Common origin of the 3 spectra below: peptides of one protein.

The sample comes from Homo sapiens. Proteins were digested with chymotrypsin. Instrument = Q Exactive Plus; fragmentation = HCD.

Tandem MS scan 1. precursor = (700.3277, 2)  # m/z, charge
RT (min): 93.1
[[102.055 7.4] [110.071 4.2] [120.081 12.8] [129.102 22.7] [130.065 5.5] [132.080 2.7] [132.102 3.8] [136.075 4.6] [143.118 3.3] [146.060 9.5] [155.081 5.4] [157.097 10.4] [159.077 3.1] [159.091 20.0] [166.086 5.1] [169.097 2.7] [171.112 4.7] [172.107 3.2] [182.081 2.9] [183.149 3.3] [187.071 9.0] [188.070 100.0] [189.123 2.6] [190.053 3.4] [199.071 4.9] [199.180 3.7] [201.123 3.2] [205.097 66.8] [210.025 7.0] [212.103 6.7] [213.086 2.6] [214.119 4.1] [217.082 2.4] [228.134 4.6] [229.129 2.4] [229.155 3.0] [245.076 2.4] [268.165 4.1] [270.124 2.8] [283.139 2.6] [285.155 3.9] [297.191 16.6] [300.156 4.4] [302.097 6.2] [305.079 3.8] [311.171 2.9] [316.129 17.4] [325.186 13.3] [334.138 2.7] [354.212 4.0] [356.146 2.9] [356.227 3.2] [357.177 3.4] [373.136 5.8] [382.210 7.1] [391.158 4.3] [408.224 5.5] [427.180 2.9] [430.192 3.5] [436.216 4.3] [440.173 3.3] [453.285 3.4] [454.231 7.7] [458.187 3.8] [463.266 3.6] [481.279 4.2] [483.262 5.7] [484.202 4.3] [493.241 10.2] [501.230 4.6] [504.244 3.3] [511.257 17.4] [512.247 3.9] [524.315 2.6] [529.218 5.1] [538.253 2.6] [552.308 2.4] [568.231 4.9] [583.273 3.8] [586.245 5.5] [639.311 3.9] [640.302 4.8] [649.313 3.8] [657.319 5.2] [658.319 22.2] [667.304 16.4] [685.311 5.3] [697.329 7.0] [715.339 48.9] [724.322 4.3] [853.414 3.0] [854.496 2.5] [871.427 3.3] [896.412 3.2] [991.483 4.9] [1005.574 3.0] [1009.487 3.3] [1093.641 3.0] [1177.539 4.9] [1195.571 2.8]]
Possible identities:
* GVGN[Deamidated]EAGVGPGLGEW, 0.98
Fragment annotation:
Imm-E: 102.055
a2: 129.102
GL-CO internal: 143.118
GP internal: 155.081
b2: 157.097
GE-CO internal: 159.077
Imm-W: 159.091
GL internal: 171.112
GE internal: 187.071
y1: 205.097
GPG internal: 212.103
b3: 214.119
N[Deamidated]E-CO internal: 217.082
AGV internal: 228.134
N[Deamidated]E internal: 245.076
PGL internal: 268.165
AGVG internal: 285.155
LGE internal: 300.156
GN[Deamidated]E internal: 302.097
GVGP internal: 311.171
y2-H2O: 316.129
GPGL internal: 325.186
y2: 334.138
EAGV internal: 357.177
GN[Deamidated]EA internal: 373.136
y3: 391.158
a5: 430.192
b5-H2O: 440.173
PGLGE internal: 454.231
b5: 458.187
a6: 501.230
y4: 504.244
b6: 529.218
b7-H2O: 568.231
b7: 586.245
y6-H2O: 640.302
a8: 657.319
y6: 658.319
b8-H2O: 667.304
b8: 685.311
y7-H2O: 697.329
y7: 715.339
b9-H2O: 724.322
y9-H2O: 853.414
y9: 871.427
b11: 896.412
b12-H2O: 991.483
b12: 1009.487
b14-H2O: 1177.539
b14: 1195.571

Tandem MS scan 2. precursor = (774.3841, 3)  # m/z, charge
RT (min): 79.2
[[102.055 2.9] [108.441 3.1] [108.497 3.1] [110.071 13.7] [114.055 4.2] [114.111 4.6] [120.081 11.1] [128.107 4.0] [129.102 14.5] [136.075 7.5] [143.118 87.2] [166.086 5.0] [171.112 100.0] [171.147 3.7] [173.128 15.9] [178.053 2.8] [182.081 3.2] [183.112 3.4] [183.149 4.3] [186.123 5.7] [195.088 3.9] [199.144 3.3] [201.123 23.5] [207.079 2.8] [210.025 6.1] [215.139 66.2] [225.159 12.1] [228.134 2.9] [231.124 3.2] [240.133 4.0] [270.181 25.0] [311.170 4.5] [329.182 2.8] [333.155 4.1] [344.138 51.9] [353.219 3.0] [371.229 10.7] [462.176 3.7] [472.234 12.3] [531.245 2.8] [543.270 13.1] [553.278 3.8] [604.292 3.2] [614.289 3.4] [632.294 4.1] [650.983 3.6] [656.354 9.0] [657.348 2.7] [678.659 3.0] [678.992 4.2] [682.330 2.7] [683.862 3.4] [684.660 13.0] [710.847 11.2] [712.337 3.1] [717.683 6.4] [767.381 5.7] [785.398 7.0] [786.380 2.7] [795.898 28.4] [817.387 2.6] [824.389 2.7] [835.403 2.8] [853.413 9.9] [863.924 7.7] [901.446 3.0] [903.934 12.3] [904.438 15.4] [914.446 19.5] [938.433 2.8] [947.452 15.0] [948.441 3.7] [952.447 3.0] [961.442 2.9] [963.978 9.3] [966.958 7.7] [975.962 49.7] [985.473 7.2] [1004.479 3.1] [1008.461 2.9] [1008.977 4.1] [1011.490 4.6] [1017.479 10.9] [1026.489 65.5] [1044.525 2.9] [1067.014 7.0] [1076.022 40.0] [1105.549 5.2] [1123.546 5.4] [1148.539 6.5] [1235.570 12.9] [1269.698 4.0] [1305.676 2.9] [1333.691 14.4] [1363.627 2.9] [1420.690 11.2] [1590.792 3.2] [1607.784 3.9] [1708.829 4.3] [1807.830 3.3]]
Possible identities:
* AVVTGSTDGIGKSYAEELAKHGM, 0.99
Fragment annotation:
Imm-E: 102.055
Imm-H: 110.071
Imm-Y: 136.075
a2: 143.118
b2: 171.112
VV-CO internal: 171.147
VT-CO internal: 173.128
VT-H2O internal: 183.112
GK internal: 186.123
HG internal: 195.088
VV internal: 199.144
VT internal: 201.123
y2: 207.079
GIG internal: 228.134
b3: 270.181
y3: 344.138
b4-H2O: 353.219
b4: 371.229
y4: 472.234
y5: 543.270
y6: 656.354
y12(2+): 682.330
y20(3+): 684.660
y13(2+): 710.847
y21(3+): 717.683
y7: 785.398
y15(2+): 795.898
b17-H2O(2+): 824.389
y16(2+): 853.413
y17(2+): 903.934
y17(2+) M+1: 904.438
y8: 914.446
y18(2+): 947.452
y19-H2O(2+): 966.958
y19(2+): 975.962
y9: 985.473
y20-H2O(2+): 1017.479
y20(2+): 1026.489
y21-H2O(2+): 1067.014
y21(2+): 1076.022
y10: 1148.539
y11: 1235.570
y13: 1420.690
y15: 1590.792

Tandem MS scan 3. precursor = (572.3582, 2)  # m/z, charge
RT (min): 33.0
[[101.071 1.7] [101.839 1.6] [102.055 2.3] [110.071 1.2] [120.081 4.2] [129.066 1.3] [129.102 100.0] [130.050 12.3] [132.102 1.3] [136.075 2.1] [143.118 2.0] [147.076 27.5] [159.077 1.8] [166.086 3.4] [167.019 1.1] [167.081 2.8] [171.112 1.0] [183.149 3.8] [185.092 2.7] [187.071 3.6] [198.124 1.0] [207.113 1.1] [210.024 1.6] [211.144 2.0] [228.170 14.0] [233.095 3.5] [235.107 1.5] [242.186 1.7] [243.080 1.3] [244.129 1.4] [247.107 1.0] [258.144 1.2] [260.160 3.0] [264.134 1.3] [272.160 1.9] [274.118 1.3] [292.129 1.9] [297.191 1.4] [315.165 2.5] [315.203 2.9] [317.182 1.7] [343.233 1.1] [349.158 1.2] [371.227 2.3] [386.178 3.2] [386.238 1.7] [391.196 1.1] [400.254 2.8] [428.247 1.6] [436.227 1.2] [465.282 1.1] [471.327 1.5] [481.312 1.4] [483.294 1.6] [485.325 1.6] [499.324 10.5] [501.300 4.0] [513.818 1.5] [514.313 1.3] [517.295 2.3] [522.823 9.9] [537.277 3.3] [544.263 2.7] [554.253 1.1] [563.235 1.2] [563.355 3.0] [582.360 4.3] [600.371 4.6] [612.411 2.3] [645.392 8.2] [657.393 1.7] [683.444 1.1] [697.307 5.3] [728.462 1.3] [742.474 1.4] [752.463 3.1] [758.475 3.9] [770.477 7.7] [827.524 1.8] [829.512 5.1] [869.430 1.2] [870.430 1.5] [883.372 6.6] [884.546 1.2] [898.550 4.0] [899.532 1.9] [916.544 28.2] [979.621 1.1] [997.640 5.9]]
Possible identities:
* VKSAIKTVGLQ, 0.99
Fragment annotation:
Imm-Q: 101.071
y1-H2O: 129.066
y1-NH3: 130.050
GL-CO internal: 143.118
y1: 147.076
SA internal: 159.077
GL internal: 171.112
b2-NH3: 211.144
b2: 228.170
IK internal: 242.186
TVG internal: 258.144
y2: 260.160
SAI internal: 272.160
b3-H2O: 297.191
b3: 315.203
y3: 317.182
IKT internal: 343.233
y7-NH3(2+): 371.227
b4: 386.238
KSAI internal: 400.254
a5: 471.327
b5-H2O: 481.312
b5: 499.324
y10-H2O(2+): 513.818
y10-NH3(2+): 514.313
y5: 517.295
y10(2+): 522.823
parent-H2O(2+): 563.355
y6: 645.392
b7: 728.462
y7: 758.475
y8: 829.512
b9: 884.546
y9: 916.544
b10-H2O: 979.621
b10: 997.640

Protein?
Very-long-chain 3-oxoacyl-CoA reductase (HSD17B12, Q53GQ0).

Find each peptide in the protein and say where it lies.
GVGNEAGVGPGLGEW (38-52), AVVTGSTDGIGKSYAEELAKHGM (53-75), VKSAIKTVGLQ (256-266).

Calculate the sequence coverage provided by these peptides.
Coverage by residue: 49 of 312 (16%).